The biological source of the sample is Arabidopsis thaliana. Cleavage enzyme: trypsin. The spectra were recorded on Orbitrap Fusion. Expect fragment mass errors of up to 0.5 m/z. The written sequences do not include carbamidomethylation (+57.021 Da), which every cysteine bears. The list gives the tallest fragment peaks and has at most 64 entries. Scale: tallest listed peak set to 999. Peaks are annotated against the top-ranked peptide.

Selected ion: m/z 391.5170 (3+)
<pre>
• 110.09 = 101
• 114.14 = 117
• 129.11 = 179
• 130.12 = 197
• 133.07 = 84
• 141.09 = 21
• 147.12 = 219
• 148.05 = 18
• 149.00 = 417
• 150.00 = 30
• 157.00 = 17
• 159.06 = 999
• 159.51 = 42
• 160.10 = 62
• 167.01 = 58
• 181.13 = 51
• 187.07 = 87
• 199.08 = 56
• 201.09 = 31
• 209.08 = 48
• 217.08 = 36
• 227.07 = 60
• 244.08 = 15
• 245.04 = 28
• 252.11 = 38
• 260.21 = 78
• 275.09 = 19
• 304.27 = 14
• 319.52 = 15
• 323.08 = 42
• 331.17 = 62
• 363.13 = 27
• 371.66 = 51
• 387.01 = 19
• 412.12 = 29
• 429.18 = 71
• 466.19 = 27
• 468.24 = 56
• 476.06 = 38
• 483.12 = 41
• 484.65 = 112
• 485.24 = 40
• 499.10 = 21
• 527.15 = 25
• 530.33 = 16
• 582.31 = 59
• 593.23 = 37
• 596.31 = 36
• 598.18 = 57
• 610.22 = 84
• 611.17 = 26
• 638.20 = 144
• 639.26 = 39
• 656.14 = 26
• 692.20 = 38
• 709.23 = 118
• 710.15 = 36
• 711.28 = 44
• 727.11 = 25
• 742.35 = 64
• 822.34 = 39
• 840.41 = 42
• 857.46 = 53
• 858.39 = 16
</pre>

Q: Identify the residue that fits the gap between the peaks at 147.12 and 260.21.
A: Taking the difference yields 113.09, in agreement with leucine or isoleucine (L/I), residue mass 113.08.

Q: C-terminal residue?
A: Lysine (K).

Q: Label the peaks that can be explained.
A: 147.12 (y1), 260.21 (y2), 331.17 (y3), 468.24 (y4), 582.31 (y5), 742.35 (y6), 371.66 (y6(2+)), 857.46 (y7), 429.18 (y7(2+)), 187.07 (b2), 129.11 (y1-18), 130.12 (y1-17), 484.65 (y8-18(2+)), 159.06 (a2), 110.09 (H immonium), 858.39 (y7 13C)

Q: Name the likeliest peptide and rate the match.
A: SVEDCNHALK, almost certain, 99%